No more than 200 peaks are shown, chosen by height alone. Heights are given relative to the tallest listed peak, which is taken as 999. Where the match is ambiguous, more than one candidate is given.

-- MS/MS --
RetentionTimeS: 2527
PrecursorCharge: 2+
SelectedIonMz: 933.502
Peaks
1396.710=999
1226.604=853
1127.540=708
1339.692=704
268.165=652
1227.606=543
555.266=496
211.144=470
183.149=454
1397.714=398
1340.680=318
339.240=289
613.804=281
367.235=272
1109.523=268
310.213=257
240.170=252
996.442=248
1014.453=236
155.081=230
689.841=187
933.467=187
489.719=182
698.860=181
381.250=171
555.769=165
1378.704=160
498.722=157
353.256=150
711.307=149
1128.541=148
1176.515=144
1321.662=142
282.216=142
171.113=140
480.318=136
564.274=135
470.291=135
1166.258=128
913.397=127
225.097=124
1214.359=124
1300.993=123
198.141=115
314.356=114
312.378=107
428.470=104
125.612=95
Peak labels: b15 (1396.71); b13 (1226.60); b12 (1127.54); b14 (1339.69); LGP internal (268.17); b13+i (1227.61); b12-18^2 (555.27); PL internal (211.14); PL-28 internal (183.15); b15+i (1397.71); b13^2 (613.80); VLGP internal (367.24); b12-18 (1109.52); PLV internal (310.21); b11-18 (996.44); b11 (1014.45); GP internal (155.08); b15^2 (698.86); LGPL internal (381.25); b12-18^2+i (555.77); b15-18 (1378.70); b11-18^2 (498.72); b8 (711.31); b12+i (1128.54); b14-18 (1321.66); LG internal (171.11); b12^2 (564.27); y5 (470.29); b10 (913.40); b2 (225.10)
First choice: HSTGGVGDTTTLVLGPLVAA
Reliability: 90%
Other candidates: none
PTMs: none
Matched intensity: 78%
Bonds covered: 8 of 19
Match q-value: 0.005
Observed mass: 1864.989 Da
Specificity: one end was not made by the enzyme
Order not shown by the fragments: H1-S2, T3-D8, P16-A20

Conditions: The proteins underwent trypsin digestion. Instrument: Q Exactive HF (fragmentation by HCD).